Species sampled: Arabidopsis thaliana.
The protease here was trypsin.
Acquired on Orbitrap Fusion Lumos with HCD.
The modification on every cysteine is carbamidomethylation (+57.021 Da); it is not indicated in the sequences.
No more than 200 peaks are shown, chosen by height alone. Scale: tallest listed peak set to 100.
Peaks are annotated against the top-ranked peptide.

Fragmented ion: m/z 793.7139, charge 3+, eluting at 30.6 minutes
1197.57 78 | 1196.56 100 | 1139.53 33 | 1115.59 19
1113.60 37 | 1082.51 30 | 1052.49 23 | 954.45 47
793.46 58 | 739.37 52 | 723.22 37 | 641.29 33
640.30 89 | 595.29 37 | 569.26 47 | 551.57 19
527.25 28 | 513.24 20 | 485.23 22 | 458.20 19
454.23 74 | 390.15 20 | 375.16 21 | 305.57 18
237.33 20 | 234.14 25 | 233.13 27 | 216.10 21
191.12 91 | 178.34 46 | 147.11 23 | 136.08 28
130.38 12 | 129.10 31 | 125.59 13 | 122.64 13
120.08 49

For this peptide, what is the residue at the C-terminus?
K (lysine).

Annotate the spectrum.
1196.56  y13
191.12  a2
640.30  y6
1197.57  y13 iso1
454.23  y4
739.37  y7
120.08  imm. F
569.26  y5
954.45  y9
595.29  b5
1139.53  y12
129.10  y1-H2O
1082.51  y11
527.25  b9-NH3++
136.08  imm. Y
234.14  y2
147.11  y1
1052.49  b9-H2O
485.23  b8++
216.10  NT internal
513.24  y10++

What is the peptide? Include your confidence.
AFM[+15.9949]KTPYNTLGGGANTVADGYSK
How sure: 0.99
Competing matches: none close

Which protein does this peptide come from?
Aquaporin PIP2-7 (PIP2-7, P93004), residues 138 to 160 (other genes whose proteins hold it: 1).